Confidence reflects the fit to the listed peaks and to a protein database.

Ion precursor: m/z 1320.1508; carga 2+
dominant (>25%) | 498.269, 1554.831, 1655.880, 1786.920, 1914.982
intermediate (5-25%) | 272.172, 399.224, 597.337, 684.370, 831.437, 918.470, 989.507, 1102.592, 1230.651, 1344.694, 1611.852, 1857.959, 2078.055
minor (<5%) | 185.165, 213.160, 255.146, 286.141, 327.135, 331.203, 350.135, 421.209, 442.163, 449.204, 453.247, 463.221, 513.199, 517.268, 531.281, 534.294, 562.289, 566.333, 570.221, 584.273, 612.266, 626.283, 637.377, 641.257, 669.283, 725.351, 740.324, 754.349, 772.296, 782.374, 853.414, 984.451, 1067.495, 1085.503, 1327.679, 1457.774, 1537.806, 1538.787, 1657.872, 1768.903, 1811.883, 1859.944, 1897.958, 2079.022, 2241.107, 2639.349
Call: IVADYYGAMTPINQLASFSVPEPR
Match probability: 90%
PTMs: none
Molecular formula: C120H183N29O36S
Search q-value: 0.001
Taxon: Streptomyces rimosus
Neutral mass: 2638.287 Da
Residues whose order the peaks leave open: I1-V2, A3-D4, P21-E22, P23-R24
Matched peaks:
m/z 185.165: a2
m/z 213.160: b2
m/z 255.146: y2-17
m/z 272.172: y2
m/z 286.141: int. VAD
m/z 327.135: int. YY
m/z 350.135: int. ADY
m/z 399.224: b4
m/z 421.209: int. SFSV
m/z 442.163: int. DYY
m/z 449.204: int. VADY
m/z 453.247: int. PINQ
m/z 498.269: y4
m/z 513.199: int. ADYY
m/z 534.294: a5
m/z 562.289: b5
m/z 566.333: int. PINQL
m/z 597.337: y5
m/z 684.370: y6
m/z 725.351: b6
m/z 782.374: b7
m/z 831.437: y7
m/z 853.414: b8
m/z 918.470: y8
m/z 984.451: b9
m/z 989.507: y9
m/z 1067.495: b10-18
m/z 1085.503: b10
m/z 1102.592: y10
m/z 1230.651: y11
m/z 1327.679: y12-17
m/z 1344.694: y12
m/z 1457.774: y13
m/z 1537.806: y14-17
m/z 1554.831: y14
m/z 1655.880: y15
m/z 1768.903: y16-18
m/z 1786.920: y16
m/z 1857.959: y17
m/z 1897.958: y18-17
m/z 1914.982: y18
m/z 2078.055: y19
m/z 2241.107: y20

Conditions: Material from Streptomyces rimosus subsp. rimosus was analysed. Experimental condition: material: cells. Peptides were generated by digestion with trypsin. Instrument = Q Exactive HF. Processing: isotope clusters collapsed and converted to charge 1; other peaks left as measured.